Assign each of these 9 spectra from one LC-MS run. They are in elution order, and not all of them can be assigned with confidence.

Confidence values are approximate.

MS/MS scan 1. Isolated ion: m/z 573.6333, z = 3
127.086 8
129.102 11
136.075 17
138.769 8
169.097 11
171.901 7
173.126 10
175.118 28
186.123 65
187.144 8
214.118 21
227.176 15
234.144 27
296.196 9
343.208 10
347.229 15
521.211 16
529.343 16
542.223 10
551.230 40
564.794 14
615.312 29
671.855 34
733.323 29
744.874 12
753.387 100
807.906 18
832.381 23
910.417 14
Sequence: NVYLTEKERNEAPR
Probability correct: 0.90
Ion assignments:
  753.387 y12++
  186.123 a2
  671.855 y11++
  615.312 y10++
  175.118 y1
  214.118 b2
  136.075 immonium Y
  564.794 y9++
  744.874 y12-NH3++
  169.097 internal AP
  343.208 y3

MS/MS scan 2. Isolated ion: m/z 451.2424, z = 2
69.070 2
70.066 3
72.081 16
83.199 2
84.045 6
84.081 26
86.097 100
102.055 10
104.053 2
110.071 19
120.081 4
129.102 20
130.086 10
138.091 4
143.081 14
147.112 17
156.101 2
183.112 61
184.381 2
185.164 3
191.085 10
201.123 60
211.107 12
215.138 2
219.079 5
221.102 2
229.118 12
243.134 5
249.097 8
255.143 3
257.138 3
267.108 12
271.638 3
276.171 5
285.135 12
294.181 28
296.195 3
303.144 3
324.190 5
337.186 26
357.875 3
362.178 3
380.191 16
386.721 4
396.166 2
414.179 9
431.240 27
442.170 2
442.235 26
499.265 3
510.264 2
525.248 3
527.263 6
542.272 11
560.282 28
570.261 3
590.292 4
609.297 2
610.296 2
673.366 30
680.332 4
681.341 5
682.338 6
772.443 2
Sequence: EVIEHFK
Probability correct: 0.99
Ion assignments:
  86.097 immonium L/I
  201.123 a2
  673.366 y5
  560.282 y4
  294.181 y2
  431.240 y3
  442.235 precursor-H2O++
  337.186 y5++
  84.081 immonium K-NH3
  129.102 y1-H2O
  110.071 immonium H
  147.112 y1
  72.081 immonium V
  380.191 internal IEH
  285.135 internal HF
  229.118 b2
  267.108 internal EH
  211.107 b2-H2O
  542.272 y4-H2O
  130.086 y1-NH3
  102.055 a1
  414.179 internal EHF
  249.097 internal EH-H2O
  84.045 immonium E-H2O
  527.263 internal IEHF
  243.134 internal IE
  276.171 y2-H2O
  324.190 b3-H2O
  386.721 y6++
  120.081 immonium F
  590.292 b5-H2O
  257.138 internal HF-CO
  271.638 y4-H2O++
  396.166 internal EHF-H2O
  215.138 internal IE-CO

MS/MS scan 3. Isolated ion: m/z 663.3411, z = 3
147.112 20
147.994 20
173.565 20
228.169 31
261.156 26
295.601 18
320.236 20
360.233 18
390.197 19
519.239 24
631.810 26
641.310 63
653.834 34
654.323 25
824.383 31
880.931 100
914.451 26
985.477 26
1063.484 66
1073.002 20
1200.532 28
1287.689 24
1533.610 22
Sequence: VKLTQAFHGSAITDEENK
Probability correct: 0.90
Ion assignments:
  880.931 y16++
  1063.484 y10
  824.383 y15++
  228.169 b2
  1200.532 y11
  261.156 y2
  519.239 y4
  147.112 y1
  390.197 y3

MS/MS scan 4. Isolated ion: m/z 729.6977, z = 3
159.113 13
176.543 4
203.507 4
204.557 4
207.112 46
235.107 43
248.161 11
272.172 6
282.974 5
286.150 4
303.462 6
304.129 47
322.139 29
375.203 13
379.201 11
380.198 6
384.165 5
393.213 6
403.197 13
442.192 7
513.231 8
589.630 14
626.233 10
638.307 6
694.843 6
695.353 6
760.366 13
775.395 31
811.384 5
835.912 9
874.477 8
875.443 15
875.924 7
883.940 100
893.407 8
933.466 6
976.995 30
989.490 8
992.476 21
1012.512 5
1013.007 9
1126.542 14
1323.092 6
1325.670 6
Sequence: YASVPSEQAKHDVPEGIMTK
Probability correct: 0.99
Ion assignments:
  883.940 y16++
  304.129 b3-H2O
  207.112 a2
  235.107 b2
  775.395 y7
  976.995 y18++
  322.139 b3
  875.443 y16-NH3++
  1126.542 y10
  403.197 b4-H2O
  379.201 y3
  248.161 y2
  1013.007 y19++ isotope
  874.477 y8
  513.231 internal PSEQA
  989.490 y9
  442.192 internal PSEQ
  933.466 y17++
  1325.670 y12
  1012.512 y19++
  811.384 b15-NH3++

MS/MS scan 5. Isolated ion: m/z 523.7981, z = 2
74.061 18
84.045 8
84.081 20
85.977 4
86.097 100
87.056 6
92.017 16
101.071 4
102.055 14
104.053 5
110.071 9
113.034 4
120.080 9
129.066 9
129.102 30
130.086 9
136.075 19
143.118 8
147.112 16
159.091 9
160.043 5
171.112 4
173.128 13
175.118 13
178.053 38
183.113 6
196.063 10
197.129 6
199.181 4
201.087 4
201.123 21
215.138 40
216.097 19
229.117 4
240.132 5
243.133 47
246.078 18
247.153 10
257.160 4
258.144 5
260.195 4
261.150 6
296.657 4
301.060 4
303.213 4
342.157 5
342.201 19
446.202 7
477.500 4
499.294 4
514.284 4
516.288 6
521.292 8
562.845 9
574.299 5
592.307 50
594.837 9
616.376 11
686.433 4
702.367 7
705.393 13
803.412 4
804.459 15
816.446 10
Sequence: LEVLPGYQK
Probability correct: 0.99
Ion assignments:
  86.097 immonium L/I
  592.307 y5
  243.133 b2
  215.138 a2
  129.102 y1-H2O
  201.123 internal EV-CO
  84.081 immonium K-NH3
  136.075 immonium Y
  342.201 b3
  147.112 y1
  804.459 y7
  102.055 immonium E
  705.393 y6
  130.086 y1-NH3
  84.045 immonium E-H2O
  446.202 internal PGYQ
  258.144 y2-NH3
  229.117 internal EV
  296.657 y5++
  257.160 y2-H2O
  101.071 immonium Q

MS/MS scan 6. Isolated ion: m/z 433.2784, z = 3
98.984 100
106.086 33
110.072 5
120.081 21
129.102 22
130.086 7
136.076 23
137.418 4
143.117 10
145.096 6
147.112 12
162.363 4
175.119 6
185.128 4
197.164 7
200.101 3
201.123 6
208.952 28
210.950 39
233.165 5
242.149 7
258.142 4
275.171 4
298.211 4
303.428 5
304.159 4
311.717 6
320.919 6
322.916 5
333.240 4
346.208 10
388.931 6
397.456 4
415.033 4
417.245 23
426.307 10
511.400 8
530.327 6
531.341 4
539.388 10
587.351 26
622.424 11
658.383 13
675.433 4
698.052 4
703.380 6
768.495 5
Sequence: KIALLTAGLAAQK
Probability correct: 0.99
Ion assignments:
  587.351 y6
  417.245 y4
  129.102 y1-H2O
  658.383 y7
  147.112 y1
  622.424 b6-H2O
  346.208 y3
  539.388 b5
  426.307 b4
  242.149 internal AGL
  130.086 y1-NH3
  311.717 b6-H2O++
  530.327 y5
  768.495 b8
  275.171 y2
  298.211 internal IAL
  258.142 y2-NH3

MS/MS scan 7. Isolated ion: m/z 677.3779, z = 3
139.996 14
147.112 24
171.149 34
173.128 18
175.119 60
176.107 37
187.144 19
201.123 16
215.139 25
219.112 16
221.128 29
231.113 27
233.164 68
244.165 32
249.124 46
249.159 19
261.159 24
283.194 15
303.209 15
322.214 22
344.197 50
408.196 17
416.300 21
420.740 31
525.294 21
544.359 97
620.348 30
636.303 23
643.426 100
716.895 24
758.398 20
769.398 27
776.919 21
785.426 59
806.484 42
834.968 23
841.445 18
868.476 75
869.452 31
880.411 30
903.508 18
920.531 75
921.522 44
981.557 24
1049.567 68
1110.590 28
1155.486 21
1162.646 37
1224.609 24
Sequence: FTLVHNGVIENYVQLKR
Probability correct: 0.99
Ion assignments:
  643.426 y5
  544.359 y4
  868.476 b8
  920.531 y7
  1049.567 y8
  175.119 y1
  785.426 y13++
  344.197 b3-H2O
  249.124 b2
  806.484 y6
  1162.646 y9
  221.128 a2
  1110.590 b10
  231.113 b2-H2O
  769.398 b7
  215.139 internal TL
  716.895 y12++
  981.557 b9
  834.968 y14++
  322.214 y5++
  416.300 y3
  525.294 y8++
  776.919 y13-NH3++
  187.144 internal TL-CO
  903.508 y7-NH3
  408.196 internal VHNG
  303.209 y2

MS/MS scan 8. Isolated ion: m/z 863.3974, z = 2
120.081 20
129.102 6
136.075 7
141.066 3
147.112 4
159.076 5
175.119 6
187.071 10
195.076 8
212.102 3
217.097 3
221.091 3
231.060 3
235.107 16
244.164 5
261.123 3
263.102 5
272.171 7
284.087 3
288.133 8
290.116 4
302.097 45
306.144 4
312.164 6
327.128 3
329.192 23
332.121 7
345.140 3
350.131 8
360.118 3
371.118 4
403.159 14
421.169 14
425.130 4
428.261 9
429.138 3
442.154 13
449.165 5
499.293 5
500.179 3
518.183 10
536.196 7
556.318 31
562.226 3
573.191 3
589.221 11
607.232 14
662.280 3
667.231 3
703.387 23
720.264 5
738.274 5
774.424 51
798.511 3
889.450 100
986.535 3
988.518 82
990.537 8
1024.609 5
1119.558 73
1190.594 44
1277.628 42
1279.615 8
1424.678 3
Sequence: ADDFSAMVDAFGAVGPR
Probability correct: 0.99
Ion assignments:
  889.450 y9
  988.518 y10
  1119.558 y11
  774.424 y8
  302.097 b3
  1190.594 y12
  1277.628 y13
  556.318 y6
  703.387 y7
  329.192 y3
  120.081 immonium F
  235.107 internal FS
  421.169 a4
  607.232 b6
  589.221 b6-H2O
  187.071 b2
  518.183 b5-H2O
  428.261 y4
  350.131 internal DFS
  288.133 internal FSA-H2O
  536.196 b5
  332.121 internal DFS-H2O
  272.171 y2
  312.164 y3-NH3
  175.119 y1
  738.274 b7
  499.293 y5
  449.165 b4
  720.264 b7-H2O
  263.102 internal DF
  159.076 a2
  306.144 internal FSA
  290.116 internal SAM
  217.097 internal FS-H2O
  284.087 b3-H2O
  231.060 internal DD

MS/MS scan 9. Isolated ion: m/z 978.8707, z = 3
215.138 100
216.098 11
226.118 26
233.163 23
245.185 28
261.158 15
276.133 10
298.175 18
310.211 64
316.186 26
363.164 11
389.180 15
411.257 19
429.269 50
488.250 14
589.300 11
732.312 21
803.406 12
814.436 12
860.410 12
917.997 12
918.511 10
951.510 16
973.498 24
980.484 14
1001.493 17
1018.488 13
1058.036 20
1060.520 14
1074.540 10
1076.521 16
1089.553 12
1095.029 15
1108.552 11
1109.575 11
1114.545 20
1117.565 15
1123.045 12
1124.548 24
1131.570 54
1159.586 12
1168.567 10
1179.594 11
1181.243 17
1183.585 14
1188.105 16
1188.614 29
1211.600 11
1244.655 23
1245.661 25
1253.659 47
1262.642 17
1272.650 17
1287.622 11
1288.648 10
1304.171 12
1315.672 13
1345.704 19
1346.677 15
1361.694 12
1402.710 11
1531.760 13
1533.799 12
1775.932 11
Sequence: ITITPQYVEDKLGTIANNKDLSQFIL
Probability correct: 0.60
Ion assignments:
  215.138 b2
  310.211 b3-H2O
  429.269 b4
  1253.659 y22++
  245.185 y2
  316.186 internal TIT
  1245.661 y11-H2O isotope
  1244.655 y11-H2O
  732.312 internal PQYVED
  411.257 b4-H2O
  1345.704 b24++
  298.175 internal TIT-H2O
  389.180 internal PQY
  488.250 internal PQYV
  1304.171 y23++
  363.164 internal SQF

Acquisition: Material from Bacillus atrophaeus ATCC 9372 was analysed. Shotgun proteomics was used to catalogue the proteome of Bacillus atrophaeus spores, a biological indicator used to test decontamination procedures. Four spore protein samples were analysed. The sample: strain: ATCC 9372; material: spores; extract: SDS-PAGE single band, trypsin digest. Digested with trypsin. The instrument used was Q Exactive HF.